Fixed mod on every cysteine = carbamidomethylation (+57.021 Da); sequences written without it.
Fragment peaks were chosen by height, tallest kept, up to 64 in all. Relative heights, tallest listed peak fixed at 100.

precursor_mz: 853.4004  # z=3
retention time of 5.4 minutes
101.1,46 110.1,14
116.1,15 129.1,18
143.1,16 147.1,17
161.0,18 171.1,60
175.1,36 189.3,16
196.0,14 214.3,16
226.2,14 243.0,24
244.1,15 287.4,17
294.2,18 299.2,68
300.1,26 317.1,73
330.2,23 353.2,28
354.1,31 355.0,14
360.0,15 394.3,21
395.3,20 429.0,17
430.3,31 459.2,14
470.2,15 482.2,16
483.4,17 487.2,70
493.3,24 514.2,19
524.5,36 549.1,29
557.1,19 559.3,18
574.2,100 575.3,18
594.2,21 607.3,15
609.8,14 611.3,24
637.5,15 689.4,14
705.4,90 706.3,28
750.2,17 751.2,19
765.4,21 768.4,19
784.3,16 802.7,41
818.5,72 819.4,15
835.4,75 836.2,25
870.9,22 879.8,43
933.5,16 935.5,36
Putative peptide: STQIENQHQGAQDTSDLMSPSKR - very high
PTMs: none
Formula: C102H168N34O41S
Calculated monoisotopic mass: 2557.1827 Da
Mass error: -1.3 ppm
Explained intensity: 44%
Cleavages seen: 10 of 22
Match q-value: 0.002
Neutral mass: 2557.179 Da
Peak assignments:
110.1  imm. H
161.0  a2
171.1  b2-H2O
175.1  y1
299.2  b3-H2O
317.1  b3
353.2  y6 2+
430.3  b4
487.2  y4
559.3  b5
574.2  y5
575.3  y5 13C
705.4  y6
706.3  y6 13C
818.5  y7
819.4  y7 13C
879.8  y16 2+
933.5  y8

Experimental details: Digestion was done with trypsin. Which instrument? Orbitrap Fusion Lumos. Fragment masses are of low resolution, good to about 0.5 m/z.